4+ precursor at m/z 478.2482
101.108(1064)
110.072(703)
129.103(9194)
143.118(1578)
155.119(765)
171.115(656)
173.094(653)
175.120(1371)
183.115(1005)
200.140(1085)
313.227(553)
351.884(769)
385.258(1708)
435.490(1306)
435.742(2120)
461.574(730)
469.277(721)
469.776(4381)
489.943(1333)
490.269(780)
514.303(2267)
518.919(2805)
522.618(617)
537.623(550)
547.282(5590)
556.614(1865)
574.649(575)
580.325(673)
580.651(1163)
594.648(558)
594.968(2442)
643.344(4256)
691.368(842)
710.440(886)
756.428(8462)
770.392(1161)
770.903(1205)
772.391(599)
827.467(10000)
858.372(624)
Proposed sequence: AVAEGTYQVHSHDIARR
Confidence: 0.90
Modifications: none | Monoisotopic mass: 1908.9555 Da | Backbone bonds with an ion: 4 of 16 | Source protein: Anti-sigma-28 factor, FlgM (DEACI_2047, A0A8S0X1K0) | Position in protein: 68-84 | Neutral mass: 1908.964 Da
Assignments: a2 = 143.118, y1 = 175.120, y13++ = 770.392, y11++ = 691.368, Imm-H = 110.072, b2 = 171.115

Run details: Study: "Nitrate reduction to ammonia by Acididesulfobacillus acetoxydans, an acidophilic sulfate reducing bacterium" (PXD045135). The sample was taken from Acididesulfobacillus acetoxydans. Recorded for this sample: strain: DSM 29876; material: cells; medium: anoxic basal medium with glycerol and yeast extract; time: mid-exponential phase; treatment: nitrate as electron acceptor (20 mM nitrate). Enzyme: trypsin. Spectra from Orbitrap Exploris 480, fragmentation method HCD.